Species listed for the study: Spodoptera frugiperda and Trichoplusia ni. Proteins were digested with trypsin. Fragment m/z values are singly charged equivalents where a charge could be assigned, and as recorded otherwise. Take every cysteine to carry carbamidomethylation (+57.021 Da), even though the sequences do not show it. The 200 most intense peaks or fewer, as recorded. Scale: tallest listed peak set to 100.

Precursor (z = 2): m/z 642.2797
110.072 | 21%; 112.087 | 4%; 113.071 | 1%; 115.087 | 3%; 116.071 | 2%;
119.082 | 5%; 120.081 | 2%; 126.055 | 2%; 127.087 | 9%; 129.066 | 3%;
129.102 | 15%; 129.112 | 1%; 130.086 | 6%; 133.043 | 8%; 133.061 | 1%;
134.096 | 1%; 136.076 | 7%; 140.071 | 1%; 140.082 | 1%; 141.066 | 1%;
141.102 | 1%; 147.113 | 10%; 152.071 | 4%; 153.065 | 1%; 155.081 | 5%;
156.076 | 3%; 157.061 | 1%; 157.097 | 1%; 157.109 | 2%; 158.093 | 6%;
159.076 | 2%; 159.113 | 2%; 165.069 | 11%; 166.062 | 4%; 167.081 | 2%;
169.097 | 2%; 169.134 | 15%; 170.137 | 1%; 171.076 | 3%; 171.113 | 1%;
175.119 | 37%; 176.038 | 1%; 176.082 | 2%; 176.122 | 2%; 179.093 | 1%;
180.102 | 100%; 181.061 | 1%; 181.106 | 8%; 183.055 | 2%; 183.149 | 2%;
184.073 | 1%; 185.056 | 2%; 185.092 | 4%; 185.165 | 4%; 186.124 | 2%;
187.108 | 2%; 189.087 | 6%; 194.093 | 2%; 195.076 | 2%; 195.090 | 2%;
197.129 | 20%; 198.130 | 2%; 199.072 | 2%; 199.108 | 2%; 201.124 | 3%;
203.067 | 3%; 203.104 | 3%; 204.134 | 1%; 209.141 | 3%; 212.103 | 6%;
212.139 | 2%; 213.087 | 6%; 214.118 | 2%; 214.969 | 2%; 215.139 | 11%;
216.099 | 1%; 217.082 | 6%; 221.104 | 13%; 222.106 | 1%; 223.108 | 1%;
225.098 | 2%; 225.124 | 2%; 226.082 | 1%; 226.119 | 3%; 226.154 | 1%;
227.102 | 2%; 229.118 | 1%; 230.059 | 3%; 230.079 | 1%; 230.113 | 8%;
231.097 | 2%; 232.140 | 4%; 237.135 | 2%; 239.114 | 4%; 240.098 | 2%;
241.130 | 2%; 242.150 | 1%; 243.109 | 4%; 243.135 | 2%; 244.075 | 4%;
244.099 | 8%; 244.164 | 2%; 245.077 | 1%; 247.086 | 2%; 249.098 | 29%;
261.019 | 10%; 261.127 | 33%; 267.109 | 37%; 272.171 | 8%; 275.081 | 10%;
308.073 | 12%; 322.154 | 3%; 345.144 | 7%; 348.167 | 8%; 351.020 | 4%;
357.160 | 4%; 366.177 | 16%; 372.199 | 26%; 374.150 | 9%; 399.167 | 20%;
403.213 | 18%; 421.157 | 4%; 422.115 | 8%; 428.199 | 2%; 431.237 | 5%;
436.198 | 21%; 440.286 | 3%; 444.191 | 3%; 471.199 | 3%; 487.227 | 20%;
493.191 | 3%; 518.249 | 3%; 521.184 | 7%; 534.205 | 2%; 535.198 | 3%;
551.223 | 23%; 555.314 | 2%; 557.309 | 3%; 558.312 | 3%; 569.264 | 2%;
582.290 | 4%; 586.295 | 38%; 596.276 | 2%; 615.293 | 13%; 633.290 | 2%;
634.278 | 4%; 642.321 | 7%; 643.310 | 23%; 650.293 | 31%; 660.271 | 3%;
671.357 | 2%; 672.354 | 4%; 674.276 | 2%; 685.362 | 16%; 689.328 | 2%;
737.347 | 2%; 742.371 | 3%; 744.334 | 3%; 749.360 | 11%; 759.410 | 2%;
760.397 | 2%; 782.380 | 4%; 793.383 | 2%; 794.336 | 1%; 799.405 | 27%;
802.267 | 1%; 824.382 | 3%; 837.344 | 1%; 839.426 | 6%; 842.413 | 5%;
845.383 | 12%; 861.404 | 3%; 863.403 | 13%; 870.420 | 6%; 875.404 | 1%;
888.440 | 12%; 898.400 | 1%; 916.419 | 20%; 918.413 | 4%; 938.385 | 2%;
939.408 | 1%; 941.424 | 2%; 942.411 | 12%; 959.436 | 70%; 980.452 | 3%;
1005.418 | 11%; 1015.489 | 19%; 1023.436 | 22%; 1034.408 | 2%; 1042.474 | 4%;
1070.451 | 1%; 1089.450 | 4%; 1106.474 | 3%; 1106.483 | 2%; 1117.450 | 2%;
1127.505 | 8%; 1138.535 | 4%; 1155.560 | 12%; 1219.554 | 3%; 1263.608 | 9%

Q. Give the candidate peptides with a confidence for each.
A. IM[+15.9949]CNVVDNM[+15.9949]R
Confidence in the match: confident, 99%

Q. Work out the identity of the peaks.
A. R-NH3 immonium = 112.087 | R immonium = 129.112 | C(cam) immonium = 133.043 | y1-H2O = 157.109 | y1-NH3 = 158.093 | y1 = 175.119 | y1 13C = 176.122 | b2-CH4SO = 197.129 | b2-CH4SO 13C = 198.130 | b2 = 261.127 | y2 = 322.154 | b3-CH4SO = 357.160 | y6-H2O²⁺ = 366.177 | y3-CH4SO = 372.199 | int(CNV) = 374.150 | b3 = 421.157 | int(M[+15.9949]CN) = 422.115 | y3 = 436.198 | b4-CH4SO = 471.199 | y4-CH4SO = 487.227 | int(M[+15.9949]CNV) = 521.184 | b4 = 535.198 | y4 = 551.223 | y5-CH4SO = 586.295 | y5 = 650.293 | y6-CH4SO = 685.362 | y6 = 749.360 | y7-CH4SO = 799.405 | y7 = 863.403 | y8-CH4SO = 959.436 | y8-H2O = 1005.418 | y8 = 1023.436 | y9-CH4SO = 1106.474

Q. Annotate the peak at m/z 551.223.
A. m/z 551.223 = y4; the last 4 residues (DNMR), charge 1+.

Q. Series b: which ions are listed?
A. b2, b3 and b4.